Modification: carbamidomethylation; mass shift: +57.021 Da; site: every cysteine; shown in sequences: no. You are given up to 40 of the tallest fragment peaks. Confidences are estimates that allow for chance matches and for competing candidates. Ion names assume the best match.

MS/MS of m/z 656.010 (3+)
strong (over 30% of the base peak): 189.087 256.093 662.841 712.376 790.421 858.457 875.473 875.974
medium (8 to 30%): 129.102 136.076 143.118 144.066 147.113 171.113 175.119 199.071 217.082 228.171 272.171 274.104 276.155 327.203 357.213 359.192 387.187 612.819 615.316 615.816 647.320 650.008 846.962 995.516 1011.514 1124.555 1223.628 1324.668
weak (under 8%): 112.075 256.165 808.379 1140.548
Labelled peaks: 147.113 [y1], 276.155 [y2], 858.457 [y7], 995.516 [y8], 1124.555 [y9], 1223.628 [y10], 1324.668 [y11], 662.841 [y11++], 712.376 [y12++], 790.421 [y13++], 846.962 [y14++], 875.473 [y15++], 217.082 [b2], 274.104 [b3], 387.187 [b4], 129.102 [y1-H2O], 199.071 [b2-H2O], 256.093 [b3-H2O], 189.087 [a2], 359.192 [a4], 650.008 [p-H2O+++], 143.118 [int(GI-CO)], 171.113 [int(GI)], 228.171 [int(K(fo)V-CO)], 256.165 [int(K(fo)V)], 327.203 [int(GIK(fo))], 357.213 [int(K(fo)VT)], 875.974 [y15++ isotope]
Candidate sequences:
- DTGIK(fo)VTVEHPDKLEEK [strong, 90%]
PTMs: formylation on K5; Elemental formula: C85H140N22O31; Backbone bonds with an ion: 11 of 16; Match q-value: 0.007; Protein: Maltose/maltodextrin-binding periplasmic protein (malE, P0AEX9); Position in protein: 56-72; Residues whose order the peaks leave open: D1-T2, P11-E15

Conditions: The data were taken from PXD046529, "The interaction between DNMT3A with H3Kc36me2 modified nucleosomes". Sample from Homo sapiens. Recorded for this sample: material: recombinant DNMT3A1 (1-427) in complex with H3Kc36me2 nucleosomes; treatment: EDC/sulfo-NHS cross-linking; extract: gel bands above DNMT3A1 1-427, tryptic digest. Protein cleavage by trypsin. The mass spectrometer used for acquisition was Orbitrap Fusion Lumos.